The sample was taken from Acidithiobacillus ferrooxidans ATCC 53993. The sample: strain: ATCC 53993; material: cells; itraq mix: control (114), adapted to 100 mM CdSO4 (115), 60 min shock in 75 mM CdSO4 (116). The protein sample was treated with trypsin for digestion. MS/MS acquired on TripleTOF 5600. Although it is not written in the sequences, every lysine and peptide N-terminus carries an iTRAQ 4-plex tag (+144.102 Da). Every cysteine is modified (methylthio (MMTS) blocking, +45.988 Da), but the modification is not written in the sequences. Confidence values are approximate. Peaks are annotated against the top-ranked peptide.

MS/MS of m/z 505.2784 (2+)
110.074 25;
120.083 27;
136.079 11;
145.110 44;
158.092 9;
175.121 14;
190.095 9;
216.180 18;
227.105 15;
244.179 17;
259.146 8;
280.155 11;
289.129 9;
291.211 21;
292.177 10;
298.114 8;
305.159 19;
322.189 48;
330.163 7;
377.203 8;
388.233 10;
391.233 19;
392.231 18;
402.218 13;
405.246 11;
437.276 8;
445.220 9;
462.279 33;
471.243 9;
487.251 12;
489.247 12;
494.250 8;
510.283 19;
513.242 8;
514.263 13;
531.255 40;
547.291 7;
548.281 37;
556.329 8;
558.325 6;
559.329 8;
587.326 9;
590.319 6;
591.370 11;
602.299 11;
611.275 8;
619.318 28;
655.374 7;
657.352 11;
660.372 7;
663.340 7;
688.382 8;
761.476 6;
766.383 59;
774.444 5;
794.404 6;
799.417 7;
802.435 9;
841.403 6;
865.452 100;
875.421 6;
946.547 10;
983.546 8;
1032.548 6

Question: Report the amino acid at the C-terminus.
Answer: R (arginine).

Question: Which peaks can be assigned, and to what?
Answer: 766.383 y6; 322.189 y2; 145.110 intact tag; 531.255 y4-NH3; 548.281 y4; 462.279 b3; 619.318 y5; 120.083 imm. F; 305.159 y2-NH3; 216.180 a1; 244.179 b1; 175.121 y1; 602.299 y5-NH3; 158.092 y1-NH3; 559.329 b4; 688.382 b5

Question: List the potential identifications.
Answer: VFAPEFR
Probability correct: 99%
Competing matches: none close